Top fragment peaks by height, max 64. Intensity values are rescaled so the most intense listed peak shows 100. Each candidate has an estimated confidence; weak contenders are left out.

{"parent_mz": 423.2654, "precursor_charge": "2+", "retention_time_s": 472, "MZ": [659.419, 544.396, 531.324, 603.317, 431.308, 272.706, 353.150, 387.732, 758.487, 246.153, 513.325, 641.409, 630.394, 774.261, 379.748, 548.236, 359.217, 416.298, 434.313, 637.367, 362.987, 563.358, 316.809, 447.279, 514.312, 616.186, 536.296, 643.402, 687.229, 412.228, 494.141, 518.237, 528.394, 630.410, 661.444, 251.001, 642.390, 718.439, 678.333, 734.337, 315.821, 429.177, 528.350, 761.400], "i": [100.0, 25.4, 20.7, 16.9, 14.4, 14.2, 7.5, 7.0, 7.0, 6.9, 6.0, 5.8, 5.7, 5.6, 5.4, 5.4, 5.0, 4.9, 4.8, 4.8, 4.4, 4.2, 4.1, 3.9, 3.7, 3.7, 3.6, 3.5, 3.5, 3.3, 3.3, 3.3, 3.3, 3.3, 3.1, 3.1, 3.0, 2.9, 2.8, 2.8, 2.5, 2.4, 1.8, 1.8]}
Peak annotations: 379.748 [y6++] | 431.308 [y3] | 544.396 [y4] | 641.409 [y5-H2O] | 642.390 [y5-NH3] | 659.419 [y5] | 758.487 [y6]
Ranking: {"SVDLKRK": "98%"}
Mods: none
Mass error: +3.8 ppm
Share of listed intensity explained: 46%
Bonds covered: 4 of 6
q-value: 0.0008
Protein match: TonB-dependent receptor (CCNA_01021, A0A0H3C6A4)
Residues: 57-63
Organism: Caulobacter vibrioides
Precursor neutral mass: 844.516 Da

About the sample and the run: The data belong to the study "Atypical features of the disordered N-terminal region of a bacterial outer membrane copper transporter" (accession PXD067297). organism=Caulobacter vibrioides NA1000. Sample details: strain: NA1000; medium: PYE. Digestion was done with trypsin. The mass spectrometer used for acquisition was timsTOF Pro.